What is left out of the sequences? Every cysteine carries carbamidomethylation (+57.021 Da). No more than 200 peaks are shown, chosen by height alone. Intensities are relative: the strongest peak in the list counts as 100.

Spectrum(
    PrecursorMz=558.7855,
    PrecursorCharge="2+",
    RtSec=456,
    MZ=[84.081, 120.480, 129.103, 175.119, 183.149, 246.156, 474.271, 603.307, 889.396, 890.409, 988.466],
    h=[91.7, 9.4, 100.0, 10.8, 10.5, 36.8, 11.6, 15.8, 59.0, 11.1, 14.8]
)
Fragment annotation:
- 84.08: immonium K-NH3
- 175.12: y1
- 246.16: y2
- 474.27: y4
- 603.31: y5
- 889.40: y8
- 988.47: y9
Candidate peptides:
1. KVGNDEVEAR, probability 99%
Modifications: none | Monoisotopic mass: 1115.5571 Da | Precursor mass error: -0.6 ppm | Bonds covered: 6 of 9 | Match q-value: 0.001

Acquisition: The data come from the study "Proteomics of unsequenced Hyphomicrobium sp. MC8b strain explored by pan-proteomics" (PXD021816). Sample from Hyphomicrobium sp. MC8b. Conditions of this sample: strain: MC8b; material: cells; medium: mineral minimal medium; time: exponential phase; genome: PRJEB40967. Enzymatic digestion was performed using trypsin. What were the spectra measured on? Q Exactive HF.